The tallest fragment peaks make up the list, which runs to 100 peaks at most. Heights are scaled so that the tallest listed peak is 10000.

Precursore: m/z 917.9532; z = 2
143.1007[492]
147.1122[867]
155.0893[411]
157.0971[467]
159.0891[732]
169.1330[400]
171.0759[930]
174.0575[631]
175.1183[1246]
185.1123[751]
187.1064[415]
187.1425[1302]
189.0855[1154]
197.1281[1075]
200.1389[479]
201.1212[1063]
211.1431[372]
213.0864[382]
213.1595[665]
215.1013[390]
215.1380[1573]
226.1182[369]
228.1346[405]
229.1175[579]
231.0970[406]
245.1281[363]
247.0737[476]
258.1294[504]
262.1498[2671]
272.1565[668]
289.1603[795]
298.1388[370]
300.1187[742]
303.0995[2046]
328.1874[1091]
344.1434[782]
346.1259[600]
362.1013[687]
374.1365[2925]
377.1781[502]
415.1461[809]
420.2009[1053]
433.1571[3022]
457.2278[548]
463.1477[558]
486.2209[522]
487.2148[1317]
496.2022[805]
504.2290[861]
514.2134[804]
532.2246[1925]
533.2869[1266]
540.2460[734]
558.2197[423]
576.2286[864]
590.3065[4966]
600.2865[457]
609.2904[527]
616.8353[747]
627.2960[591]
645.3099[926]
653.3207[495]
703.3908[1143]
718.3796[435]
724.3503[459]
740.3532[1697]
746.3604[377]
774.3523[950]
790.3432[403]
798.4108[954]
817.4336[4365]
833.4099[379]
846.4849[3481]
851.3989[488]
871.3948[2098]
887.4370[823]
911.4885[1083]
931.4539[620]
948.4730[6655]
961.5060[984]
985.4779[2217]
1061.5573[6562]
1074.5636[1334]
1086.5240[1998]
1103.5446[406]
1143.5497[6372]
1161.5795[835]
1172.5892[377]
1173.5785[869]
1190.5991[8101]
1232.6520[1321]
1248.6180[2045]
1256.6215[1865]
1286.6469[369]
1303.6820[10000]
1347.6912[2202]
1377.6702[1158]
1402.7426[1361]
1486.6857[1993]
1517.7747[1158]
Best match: STEDVLELMNIGLMNR - secure
Molecular formula: C76H131N21O27S2; Precursor mass error: -2.5 ppm; Neutral mass: 1833.892 Da
Assignments:
1303.6820  y11
1190.5991  y10
948.4730  y8
1061.5573  y9
590.3065  y5
817.4336  y7
433.1571  b4
532.2246  b5
1402.7426  y12
533.2869  y4
175.1183  y1
1517.7747  y13
189.0855  b2
703.3908  y6
328.1874  int(DVL)
420.2009  y3
774.3523  b7
171.0759  b2-H2O
645.3099  b6
1173.5785  y10-NH3
504.2290  a5
887.4370  b8
415.1461  b4-H2O
514.2134  b5-H2O
289.1603  y2
344.1434  int(EDV)
300.1187  b3-H2O
213.1595  int(VL)
931.4539  y8-NH3
346.1259  int(TED)
627.2960  b6-H2O
457.2278  int(EDVL)
200.1389  int(NI-CO)
187.1064  int(DV-CO)
231.0970  int(TE)
228.1346  int(NI)
215.1013  int(DV)
213.0864  int(TE-H2O)
1172.5892  y10-H2O
1286.6469  y11-NH3

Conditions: Taxon: Arabidopsis thaliana. The sample: strain: PSB-D; material: cell suspension culture. Protein digestion was performed with trypsin. Data were collected on Q Exactive.